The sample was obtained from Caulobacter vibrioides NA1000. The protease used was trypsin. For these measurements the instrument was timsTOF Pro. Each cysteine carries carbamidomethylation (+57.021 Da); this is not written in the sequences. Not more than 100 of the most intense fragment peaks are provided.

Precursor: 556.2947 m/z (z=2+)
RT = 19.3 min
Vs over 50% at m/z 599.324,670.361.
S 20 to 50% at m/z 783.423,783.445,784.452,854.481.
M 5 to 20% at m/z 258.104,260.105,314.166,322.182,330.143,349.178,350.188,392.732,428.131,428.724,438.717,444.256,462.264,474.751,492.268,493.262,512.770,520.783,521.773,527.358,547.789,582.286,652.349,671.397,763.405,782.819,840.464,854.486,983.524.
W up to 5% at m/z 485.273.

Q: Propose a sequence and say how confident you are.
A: AGEAIAHLSSR
Estimated confidence: 99%
Alternative assignments: none in contention

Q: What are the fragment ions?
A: 670.361 y6, 599.324 y5, 784.452 y7 iso1, 783.445 y7, 492.268 y9 2+, 763.405 b8, 258.104 b3, 349.178 y3, 462.264 y4, 547.789 parent-NH3 2+, 444.256 y4-H2O, 854.486 y8, 652.349 y6-H2O, 520.783 y10 2+, 983.524 y9

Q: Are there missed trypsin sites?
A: No, none.

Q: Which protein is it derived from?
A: Quinone oxidoreductase (CCNA_00095, A0A0H3C4H1), residues 311 to 321.